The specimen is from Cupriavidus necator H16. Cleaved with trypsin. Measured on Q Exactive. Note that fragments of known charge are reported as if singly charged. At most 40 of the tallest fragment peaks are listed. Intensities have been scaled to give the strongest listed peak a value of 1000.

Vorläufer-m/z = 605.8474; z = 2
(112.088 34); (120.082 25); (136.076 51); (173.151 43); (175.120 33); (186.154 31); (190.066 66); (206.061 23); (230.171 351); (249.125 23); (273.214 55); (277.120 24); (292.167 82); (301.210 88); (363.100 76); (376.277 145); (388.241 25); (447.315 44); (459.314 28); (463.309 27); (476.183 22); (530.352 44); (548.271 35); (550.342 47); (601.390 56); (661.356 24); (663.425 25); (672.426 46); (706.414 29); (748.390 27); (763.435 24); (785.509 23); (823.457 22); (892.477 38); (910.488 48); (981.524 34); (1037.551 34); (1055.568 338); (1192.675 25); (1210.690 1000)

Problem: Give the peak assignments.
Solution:
mz,ion
230.17,whole tag
273.21,a1
301.21,b1
376.28,y1
388.24,b2
463.31,y2
548.27,b3
550.34,y3
661.36,b4
663.43,y4
748.39,b5
823.46,y5
892.48,y6-H2O
910.49,y6
1210.69,p

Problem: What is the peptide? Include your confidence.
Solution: [TMT6plex]-ASC[Carbamidomethyl]LSSK[TMT6plex] (prob. 0.99)